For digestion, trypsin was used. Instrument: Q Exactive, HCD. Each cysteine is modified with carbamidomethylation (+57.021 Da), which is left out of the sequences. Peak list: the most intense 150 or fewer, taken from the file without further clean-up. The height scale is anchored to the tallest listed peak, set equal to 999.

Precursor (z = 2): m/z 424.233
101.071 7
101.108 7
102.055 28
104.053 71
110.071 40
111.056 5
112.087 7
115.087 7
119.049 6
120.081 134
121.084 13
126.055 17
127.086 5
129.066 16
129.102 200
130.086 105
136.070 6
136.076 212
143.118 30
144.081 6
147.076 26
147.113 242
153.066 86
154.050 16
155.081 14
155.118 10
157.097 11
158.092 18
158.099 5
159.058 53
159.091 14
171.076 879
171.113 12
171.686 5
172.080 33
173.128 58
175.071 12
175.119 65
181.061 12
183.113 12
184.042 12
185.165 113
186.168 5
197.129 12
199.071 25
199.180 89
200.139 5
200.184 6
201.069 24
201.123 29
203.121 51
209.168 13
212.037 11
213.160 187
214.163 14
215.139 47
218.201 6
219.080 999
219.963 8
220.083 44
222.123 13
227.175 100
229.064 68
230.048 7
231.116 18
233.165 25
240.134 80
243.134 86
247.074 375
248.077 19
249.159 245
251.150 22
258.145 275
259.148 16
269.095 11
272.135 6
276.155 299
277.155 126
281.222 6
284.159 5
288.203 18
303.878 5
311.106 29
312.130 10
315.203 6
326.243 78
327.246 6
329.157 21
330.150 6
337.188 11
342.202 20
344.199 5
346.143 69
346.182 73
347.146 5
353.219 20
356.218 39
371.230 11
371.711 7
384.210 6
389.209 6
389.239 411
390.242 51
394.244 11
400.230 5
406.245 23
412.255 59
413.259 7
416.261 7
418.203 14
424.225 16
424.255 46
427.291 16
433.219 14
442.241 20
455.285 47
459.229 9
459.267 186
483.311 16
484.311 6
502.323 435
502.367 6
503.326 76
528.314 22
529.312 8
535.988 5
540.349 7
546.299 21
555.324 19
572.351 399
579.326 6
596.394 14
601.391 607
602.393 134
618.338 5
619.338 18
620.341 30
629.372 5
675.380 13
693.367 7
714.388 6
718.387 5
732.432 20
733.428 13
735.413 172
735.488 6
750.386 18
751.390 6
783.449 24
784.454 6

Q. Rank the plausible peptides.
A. DMVILEK
Posterior probability: 0.90
Also possible: DMVLLEK (confidence 0.10)
The sequence fits with Ile and with Leu.

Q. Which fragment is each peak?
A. 219.080 -> a2 | 601.391 -> y5 | 502.323 -> y4 | 389.239 -> y3 | 247.074 -> b2 | 276.155 -> y2 | 258.145 -> y2-H2O | 147.113 -> y1 | 129.102 -> y1-H2O | 213.160 -> internal VI | 602.393 -> y5 M+1 | 185.165 -> internal VI-CO | 130.086 -> y1-NH3 | 227.175 -> internal IL | 199.180 -> internal IL-CO | 243.134 -> internal LE | 326.243 -> internal VIL | 503.326 -> y4 M+1 | 104.053 -> immonium M | 346.143 -> b3 | 229.064 -> b2-H2O | 203.121 -> internal MV-CO | 390.242 -> y3 M+1 | 215.139 -> internal LE-CO | 455.285 -> internal VILE | 220.083 -> a2 M+1 | 356.218 -> internal ILE | 102.055 -> immonium E | 732.432 -> y6 | 248.077 -> b2 M+1 | 231.116 -> internal MV | 259.148 -> y2-H2O M+1 | 214.163 -> internal VI M+1 | 371.230 -> y3-H2O | 459.229 -> b4 | 101.108 -> immonium K | 484.311 -> y4-H2O | 200.184 -> internal IL-CO M+1 | 327.246 -> internal VIL M+1 | 186.168 -> internal VI-CO M+1 | 347.146 -> b3 M+1 | 344.199 -> internal MVI
Probably mixed in: SSISLGWKPPAK, charge 3, m/z 424.24; its peaks: 175.071 -> b2 | 315.203 -> y3 | 412.255 -> y4 | 540.349 -> y5 | 783.449 -> y7